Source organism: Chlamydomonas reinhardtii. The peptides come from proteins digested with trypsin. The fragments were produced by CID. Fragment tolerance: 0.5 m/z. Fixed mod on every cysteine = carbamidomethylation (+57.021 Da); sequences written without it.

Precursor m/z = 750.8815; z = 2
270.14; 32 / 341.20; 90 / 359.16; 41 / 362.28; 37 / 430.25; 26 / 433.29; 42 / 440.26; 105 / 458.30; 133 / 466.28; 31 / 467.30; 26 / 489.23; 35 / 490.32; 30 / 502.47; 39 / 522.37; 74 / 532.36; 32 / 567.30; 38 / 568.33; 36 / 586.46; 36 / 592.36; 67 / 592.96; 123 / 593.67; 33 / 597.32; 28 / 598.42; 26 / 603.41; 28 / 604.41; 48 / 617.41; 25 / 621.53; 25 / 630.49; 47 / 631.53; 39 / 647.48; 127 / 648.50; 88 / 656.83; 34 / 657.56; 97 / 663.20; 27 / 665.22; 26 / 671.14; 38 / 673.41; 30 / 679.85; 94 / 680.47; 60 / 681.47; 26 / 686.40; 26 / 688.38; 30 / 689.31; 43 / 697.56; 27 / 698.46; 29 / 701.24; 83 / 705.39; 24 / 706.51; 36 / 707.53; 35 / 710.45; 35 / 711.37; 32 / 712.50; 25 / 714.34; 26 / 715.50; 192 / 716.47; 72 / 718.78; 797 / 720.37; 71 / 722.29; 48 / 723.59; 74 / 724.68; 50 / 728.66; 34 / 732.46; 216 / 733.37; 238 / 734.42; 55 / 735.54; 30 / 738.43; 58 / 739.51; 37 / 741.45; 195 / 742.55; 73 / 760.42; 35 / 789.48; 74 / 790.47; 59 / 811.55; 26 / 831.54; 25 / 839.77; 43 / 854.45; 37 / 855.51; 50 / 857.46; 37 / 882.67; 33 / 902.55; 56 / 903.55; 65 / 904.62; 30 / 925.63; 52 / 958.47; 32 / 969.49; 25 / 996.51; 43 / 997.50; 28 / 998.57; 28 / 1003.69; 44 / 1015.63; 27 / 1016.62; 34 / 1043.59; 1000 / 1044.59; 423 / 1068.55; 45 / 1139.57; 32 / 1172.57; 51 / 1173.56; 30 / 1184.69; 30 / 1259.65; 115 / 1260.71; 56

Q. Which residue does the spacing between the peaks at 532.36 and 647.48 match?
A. Measured gap 115.12 versus residue mass 115.03: a match to aspartate (D).

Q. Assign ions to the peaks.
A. y3 +SQK 362.28, y4 +A 433.29, y5 +V 532.36, y6 +D 647.48, y7 +L 760.42, y8 +A 831.54, y10 +PD 1043.59, y11 +E 1172.57, y12 +S 1259.65, y13 2+ +V 679.85, y14 2+ +A 715.50, b5 458.30, b8 +PDA 741.45, b9 +L 854.45, b10 +D 969.49, b11 +V 1068.55, b12 +A 1139.57, b5-H2O 440.26, a5 430.25, y10 isotope 1044.59, y11 isotope 1173.56, y12 isotope 1260.71

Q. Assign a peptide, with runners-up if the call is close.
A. AAVSEPDALDVASQK
Posterior probability: 0.99
Alternatives: none found

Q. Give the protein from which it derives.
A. VHS domain-containing protein (CHLRE_06g292000v5, A0A2K3DQG7), residues 513 to 527.